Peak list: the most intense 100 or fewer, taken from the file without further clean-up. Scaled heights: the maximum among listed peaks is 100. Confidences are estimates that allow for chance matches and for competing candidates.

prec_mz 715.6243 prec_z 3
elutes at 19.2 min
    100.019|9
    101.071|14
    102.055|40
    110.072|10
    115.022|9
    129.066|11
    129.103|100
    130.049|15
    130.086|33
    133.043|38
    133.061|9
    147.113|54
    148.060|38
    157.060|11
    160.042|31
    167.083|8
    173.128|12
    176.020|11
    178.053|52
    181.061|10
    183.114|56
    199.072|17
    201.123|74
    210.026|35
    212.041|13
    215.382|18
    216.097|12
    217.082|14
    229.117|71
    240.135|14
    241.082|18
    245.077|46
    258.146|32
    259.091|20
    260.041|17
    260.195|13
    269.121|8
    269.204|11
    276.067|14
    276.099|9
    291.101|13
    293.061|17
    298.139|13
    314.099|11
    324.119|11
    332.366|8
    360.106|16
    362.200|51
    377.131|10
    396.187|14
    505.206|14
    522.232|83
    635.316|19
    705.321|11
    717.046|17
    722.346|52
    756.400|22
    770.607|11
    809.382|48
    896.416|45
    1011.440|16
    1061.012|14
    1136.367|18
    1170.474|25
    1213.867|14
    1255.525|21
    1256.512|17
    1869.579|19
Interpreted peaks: [(101.071, "imm. Q"), (102.055, "imm. E"), (129.103, "y1-H2O"), (130.086, "y1-NH3"), (133.043, "imm. C(cam)"), (147.113, "y1"), (201.123, "a2"), (229.117, "b2"), (258.146, "y2-NH3"), (360.106, "int. DED"), (362.200, "y3"), (377.131, "int. DSSS"), (396.187, "y7-H2O^2"), (505.206, "y4-NH3"), (522.232, "y4"), (635.316, "y5"), (705.321, "y6-NH3"), (722.346, "y6"), (809.382, "y7"), (896.416, "y8"), (1011.440, "y9")]
Potential peptides: {"IDEDC[Carbamidomethyl]EKDEDSSSLC[Carbamidomethyl]SQK": 0.99}
Mods: carbamidomethylation on C5 and carbamidomethylation on C15
Protein: Dedicator of cytokinesis protein 11 (Dock11, A2AF47)
Species: Mus musculus
Cleavage: one end was not made by the enzyme
Order taken from the database: I1-D2, E3-E9, S16-Q17

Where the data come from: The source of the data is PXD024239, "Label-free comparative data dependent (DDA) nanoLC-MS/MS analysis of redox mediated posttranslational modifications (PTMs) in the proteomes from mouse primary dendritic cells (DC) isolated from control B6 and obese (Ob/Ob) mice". Sample from Mus musculus. Splenic dendritic cells (Flt3-L expanded) lysed; reduced (TCEP), alkylated (iodoacetamide), digested with Lys-C, trypsin and Glu-C; C18 desalted. Easy nLC 1000, 120 min gradient, Q Exactive HF positive DDA top15 HCD; technical duplicates. Digested with trypsin. The spectra were recorded on Q Exactive HF.